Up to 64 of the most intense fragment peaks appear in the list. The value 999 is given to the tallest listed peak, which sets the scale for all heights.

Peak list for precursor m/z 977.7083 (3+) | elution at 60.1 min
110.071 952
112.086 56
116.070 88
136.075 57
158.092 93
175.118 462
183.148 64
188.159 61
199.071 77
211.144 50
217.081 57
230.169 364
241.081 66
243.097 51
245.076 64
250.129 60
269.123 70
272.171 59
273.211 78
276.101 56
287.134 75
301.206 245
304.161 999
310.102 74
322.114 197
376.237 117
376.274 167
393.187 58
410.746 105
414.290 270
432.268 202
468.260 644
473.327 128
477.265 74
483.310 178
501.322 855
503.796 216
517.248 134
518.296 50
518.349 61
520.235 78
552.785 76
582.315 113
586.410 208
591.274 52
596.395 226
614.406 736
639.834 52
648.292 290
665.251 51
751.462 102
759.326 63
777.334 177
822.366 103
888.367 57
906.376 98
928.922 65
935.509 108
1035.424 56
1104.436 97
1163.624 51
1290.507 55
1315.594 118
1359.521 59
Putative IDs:
- [TMT6plex]-ALSIHS[Phospho]DVEDS[Phospho]GES[Phospho]EEEGATDER (99%)
Mods: a TMT 6/10/11-plex tag on the N-terminus, phosphorylation on S6, phosphorylation on S11 and phosphorylation on S14 | Protein match: Zinc finger protein 40 (HIVEP1, P15822) | Residues: 482-504 | Taxon: Homo sapiens
Annotated peaks:
- y2, 304.161
- imm(H), 110.071
- b3, 501.322
- b4, 614.406
- b7-H3PO4++, 468.260
- y1, 175.118
- cleaved tag, 230.169
- y6, 648.292
- b2, 414.290
- b1, 301.206
- b4-H2O, 596.395
- a4, 586.410
- b3-H2O, 483.310
- y7, 777.334
- b7++, 517.248
- a3, 473.327
- b5++, 376.237
- b9-H3PO4++, 582.315
- b7-H3PO4, 935.509
- b6-H3PO4++, 410.746
- b5, 751.462
- y8, 906.376
- y10-H3PO4, 1104.436
- y1-NH3, 158.092
- a1, 273.211
- y4, 520.235
- int TD-H2O, 199.071
- y2-NH3, 287.134
- int ED, 245.076
- y7-H2O, 759.326
- y8-H2O, 888.367
- int TD, 217.081
- imm(R-NH3), 112.086
- y9, 1035.424
- y12-H3PO4, 1290.507
- b10-H3PO4++, 639.834
- y5, 591.274
- b9-H3PO4, 1163.624

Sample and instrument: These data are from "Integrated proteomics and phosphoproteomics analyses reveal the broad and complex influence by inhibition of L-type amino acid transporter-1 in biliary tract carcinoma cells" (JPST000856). Sampled organism(s): Homo sapiens. Four biliary tract cancer cell lines were treated with the LAT1-specific inhibitor JPH203 to examine changes in protein expression and phosphorylation signalling. Treated and control samples of each cell line were labelled with tandem mass tags and analysed as whole proteome and as IMAC-enriched phosphoproteome, each labelled set split into several fractions. Digestion protease: trypsin. Acquired on Q Exactive.